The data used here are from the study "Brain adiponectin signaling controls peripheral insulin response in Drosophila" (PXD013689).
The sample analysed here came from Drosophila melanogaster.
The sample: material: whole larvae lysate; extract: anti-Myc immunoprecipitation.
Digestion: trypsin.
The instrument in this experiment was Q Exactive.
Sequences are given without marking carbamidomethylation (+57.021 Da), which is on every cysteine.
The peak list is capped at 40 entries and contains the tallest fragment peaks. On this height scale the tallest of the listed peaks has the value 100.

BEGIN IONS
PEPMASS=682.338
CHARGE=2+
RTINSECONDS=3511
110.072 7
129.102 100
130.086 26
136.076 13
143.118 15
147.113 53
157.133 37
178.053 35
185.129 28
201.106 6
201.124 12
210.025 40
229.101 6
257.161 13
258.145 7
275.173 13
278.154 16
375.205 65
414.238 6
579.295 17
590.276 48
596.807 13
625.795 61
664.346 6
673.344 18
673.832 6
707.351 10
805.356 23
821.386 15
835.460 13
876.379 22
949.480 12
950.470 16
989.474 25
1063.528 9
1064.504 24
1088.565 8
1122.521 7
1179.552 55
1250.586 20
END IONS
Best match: IAGGN(deam)DKQGFPMK
How sure: highly likely
Modified residues: deamidation on N5; Formula: C59H94N16O19S; Share of listed intensity explained: 68%; Backbone bonds with an ion: 10 of 12; Precursor neutral mass: 1362.661 Da; Order taken from the database: G4-N5, G9-F10
Peaks accounted for: 147.113: y_1 +K, 278.154: y_2 +M, 375.205: y_3 +P, 579.295: y_5 +GF, 707.351: y_6 +Q, 835.460: y_7 +K, 950.470: y_8 +D, 1122.521: y_10 +GN(deam), 1179.552: y_11 +G, 590.276: y_11++, 1250.586: y_12 +A, 625.795: y_12++, 185.129: b_2 +IA, 989.474: b_10, 129.102: y_1-H2O, 130.086: y_1-NH3, 157.133: a_2, 673.832: p-NH3++, 201.106: internal-PM-CO, 229.101: internal-PM, 257.161: internal-KQ